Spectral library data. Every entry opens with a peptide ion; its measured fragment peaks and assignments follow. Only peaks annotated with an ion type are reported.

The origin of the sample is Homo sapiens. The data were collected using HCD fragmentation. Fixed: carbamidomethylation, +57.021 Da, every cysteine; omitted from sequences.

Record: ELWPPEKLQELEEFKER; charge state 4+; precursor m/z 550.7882
102.055  826 a1+
120.081  2186 imm(F)
159.092  9999 imm(W)
175.119  871 y1+
215.139  3715 a2+
243.134  1211 b2+
290.165  848 y4++
411.203  631 b3-H2O+
443.736  1827 y14++++
443.987  2348 y14++++ isotope
558.962  3093 y13+++
579.326  940 y4+
591.312  6933 y14+++
708.366  1384 y5+
724.891  696 y11++
837.410  1839 y6+
837.939  2346 y13++
838.436  3047 y13++ isotope
Assignment confidence: strong
Other possibilities: ELWPPEKLQEIEEFKER - very weak